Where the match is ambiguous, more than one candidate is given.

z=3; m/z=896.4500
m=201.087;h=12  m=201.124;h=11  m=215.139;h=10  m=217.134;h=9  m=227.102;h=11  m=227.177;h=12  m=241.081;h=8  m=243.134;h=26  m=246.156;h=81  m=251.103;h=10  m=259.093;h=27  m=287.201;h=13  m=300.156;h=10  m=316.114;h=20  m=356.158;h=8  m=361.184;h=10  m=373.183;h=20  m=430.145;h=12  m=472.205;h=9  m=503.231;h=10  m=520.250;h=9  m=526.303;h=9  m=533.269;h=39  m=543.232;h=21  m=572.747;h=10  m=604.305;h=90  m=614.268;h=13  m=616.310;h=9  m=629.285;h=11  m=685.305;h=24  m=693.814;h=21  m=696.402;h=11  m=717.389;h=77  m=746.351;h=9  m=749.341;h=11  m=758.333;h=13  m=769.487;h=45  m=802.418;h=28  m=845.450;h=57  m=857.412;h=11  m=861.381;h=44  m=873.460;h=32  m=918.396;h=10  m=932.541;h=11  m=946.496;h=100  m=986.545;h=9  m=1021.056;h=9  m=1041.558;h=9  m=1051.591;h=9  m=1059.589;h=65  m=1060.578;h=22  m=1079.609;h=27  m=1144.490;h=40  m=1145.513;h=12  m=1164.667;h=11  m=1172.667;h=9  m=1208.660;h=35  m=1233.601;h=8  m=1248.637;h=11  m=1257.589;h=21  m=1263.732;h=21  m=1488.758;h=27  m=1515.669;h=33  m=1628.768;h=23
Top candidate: SERFPEDGPELEEILTQLATADAR (confidence 99%)
Molecular formula: C115H183N31O43 | Mass error: +7.3 ppm | Source protein: Dipeptidyl peptidase 3 (DPP3, Q9NY33) | Organism: Homo sapiens | Neutral mass: 2686.328 Da
Labelled peaks:
LT internal: 215.139
PE internal: 227.102
IL internal: 227.177
EE-H2O internal: 241.081
EL internal: 243.134
y(2): 246.156
EE internal: 259.093
b(3)-NH3: 356.158
y(3): 361.184
b(3): 373.183
b(4)-NH3: 503.231
b(4): 520.250
y(5): 533.269
b(10)^2: 572.747
y(6): 604.305
b(11)^2: 629.285
b(12)-NH3^2: 685.305
b(12)^2: 693.814
y(7): 717.389
b(6): 746.351
b(13)-H2O^2: 749.341
b(13)^2: 758.333
y(8): 845.450
b(7): 861.381
b(8): 918.396
y(9): 946.496
y(10)-H2O: 1041.558
y(10): 1059.589
b(10): 1144.490
y(11): 1172.667
b(11): 1257.589
b(13): 1515.669
b(14): 1628.768

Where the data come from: Source organism: Homo sapiens. Experimental condition: material: colon mucosa biopsy (sigmoid); clinical group: ulcerative colitis (non-inflamed tissue); method: nanoLC C18, Q Exactive Plus, positive DDA, label-free. Spectra were acquired by HCD fragmentation.